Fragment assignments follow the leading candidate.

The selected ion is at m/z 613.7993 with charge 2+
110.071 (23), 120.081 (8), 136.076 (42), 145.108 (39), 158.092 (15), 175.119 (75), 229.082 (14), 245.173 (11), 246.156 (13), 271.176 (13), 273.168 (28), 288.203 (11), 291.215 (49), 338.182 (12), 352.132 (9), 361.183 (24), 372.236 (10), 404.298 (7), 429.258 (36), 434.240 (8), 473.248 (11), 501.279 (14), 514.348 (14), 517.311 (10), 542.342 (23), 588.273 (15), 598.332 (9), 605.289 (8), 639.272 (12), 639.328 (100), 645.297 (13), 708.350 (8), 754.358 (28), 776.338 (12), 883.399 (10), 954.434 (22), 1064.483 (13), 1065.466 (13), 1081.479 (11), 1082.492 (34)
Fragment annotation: 136.076: immonium Y | 145.108: intact tag | 158.092: y1-NH3 | 175.119: y1 | 245.173: a1 | 271.176: y2-NH3 | 273.168: b1 | 288.203: y2 | 352.132: int. GMY | 434.240: y3-NH3 | 473.248: b3 | 588.273: b4 | 605.289: parent-NH3^2+ | 639.328: y5 | 645.297: b5 | 754.358: y6 | 776.338: b6 | 883.399: y7 | 954.434: y8
Best hit: [iTRAQ4plex]-QAEN[Deamidated]GMYIR (0.99)
Theoretical neutral mass: 1225.5883 Da
Matched intensity: 57%
Bond coverage: 8 of 8
From protein: Multifunctional protein CAD (Cad, B2RQC6)
Position in protein: 2206-2214
Taxon: Mus musculus
Neutral mass: 1225.584 Da

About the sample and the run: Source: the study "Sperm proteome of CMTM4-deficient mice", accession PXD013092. The biological material was derived from Mus musculus. Sample details: material: sperm; itraq mix: Cmtm4 knockout and wild type. Protein digestion was performed with trypsin. Note that the instrument was Q Exactive.